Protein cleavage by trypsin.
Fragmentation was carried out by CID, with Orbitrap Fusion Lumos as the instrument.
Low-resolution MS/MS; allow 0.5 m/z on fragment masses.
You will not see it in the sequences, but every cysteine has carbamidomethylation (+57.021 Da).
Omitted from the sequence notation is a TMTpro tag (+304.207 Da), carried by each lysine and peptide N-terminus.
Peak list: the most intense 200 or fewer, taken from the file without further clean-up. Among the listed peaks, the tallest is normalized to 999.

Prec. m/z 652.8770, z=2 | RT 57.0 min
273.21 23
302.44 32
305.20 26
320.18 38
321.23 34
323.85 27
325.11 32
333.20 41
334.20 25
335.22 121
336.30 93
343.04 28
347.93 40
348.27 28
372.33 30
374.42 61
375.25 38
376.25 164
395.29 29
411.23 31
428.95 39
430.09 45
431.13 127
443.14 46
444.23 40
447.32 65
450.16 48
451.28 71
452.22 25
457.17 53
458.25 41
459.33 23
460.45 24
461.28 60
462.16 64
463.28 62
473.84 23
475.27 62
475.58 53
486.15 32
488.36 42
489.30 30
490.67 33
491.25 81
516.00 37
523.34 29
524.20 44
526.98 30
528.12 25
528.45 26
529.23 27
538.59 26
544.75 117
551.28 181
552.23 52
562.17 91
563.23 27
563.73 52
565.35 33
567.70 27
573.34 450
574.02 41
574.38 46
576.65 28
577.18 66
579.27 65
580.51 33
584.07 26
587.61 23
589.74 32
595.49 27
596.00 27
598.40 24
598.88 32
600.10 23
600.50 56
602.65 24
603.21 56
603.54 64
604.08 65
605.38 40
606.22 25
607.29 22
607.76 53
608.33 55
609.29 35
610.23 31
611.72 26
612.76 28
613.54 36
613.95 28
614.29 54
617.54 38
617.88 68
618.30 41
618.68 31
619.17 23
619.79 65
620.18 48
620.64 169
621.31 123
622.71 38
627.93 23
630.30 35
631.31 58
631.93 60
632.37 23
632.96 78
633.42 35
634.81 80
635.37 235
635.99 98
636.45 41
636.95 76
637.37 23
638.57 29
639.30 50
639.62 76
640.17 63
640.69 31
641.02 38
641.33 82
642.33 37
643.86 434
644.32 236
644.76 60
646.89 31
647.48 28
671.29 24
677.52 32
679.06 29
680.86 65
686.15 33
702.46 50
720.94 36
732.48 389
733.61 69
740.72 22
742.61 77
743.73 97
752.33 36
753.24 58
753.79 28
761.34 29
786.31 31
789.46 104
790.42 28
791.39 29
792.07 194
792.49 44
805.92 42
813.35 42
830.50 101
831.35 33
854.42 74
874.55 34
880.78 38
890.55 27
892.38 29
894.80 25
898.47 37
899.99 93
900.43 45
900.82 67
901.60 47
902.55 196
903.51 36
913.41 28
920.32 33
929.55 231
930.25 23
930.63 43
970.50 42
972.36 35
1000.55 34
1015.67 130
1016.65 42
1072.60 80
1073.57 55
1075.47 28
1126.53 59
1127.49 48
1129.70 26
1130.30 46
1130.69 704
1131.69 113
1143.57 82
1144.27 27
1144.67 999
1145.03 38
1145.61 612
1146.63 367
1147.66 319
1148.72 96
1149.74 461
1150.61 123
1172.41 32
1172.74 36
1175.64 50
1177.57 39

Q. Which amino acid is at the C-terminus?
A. Residue: arginine (R).

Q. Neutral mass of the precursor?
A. Result 1303.739 Da; calc: (m/z − 1.00728) × 2.

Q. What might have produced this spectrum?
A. AVQEGLIDR
Conf.: secure

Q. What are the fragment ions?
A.
573.34	y5
702.46	y6 +E
830.50	y7 +Q
929.55	y8 +V
376.25	b1 +A
732.48	b4 +VQE
789.46	b5 +G
902.55	b6 +L
1015.67	b7 +I
1130.69	b8 +D
348.27	a1
447.32	a2
643.86	parent-H2O 2+
733.61	b4 13C
790.42	b5 13C
831.35	y7 13C
903.51	b6 13C
1016.65	b7 13C
1131.69	b8 13C

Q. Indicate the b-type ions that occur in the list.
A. b1, b4, b5, b6, b7 and b8.

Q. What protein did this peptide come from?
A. Microtubule-actin cross-linking factor 1, isoforms 1/2/3/4/5 (MACF1, Q9UPN3), residues 1756 to 1764.

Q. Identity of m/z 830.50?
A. The ion observed at m/z 830.50 is y7. It represents the last 7 residues (QEGLIDR), charge 1+.

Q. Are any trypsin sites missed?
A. No.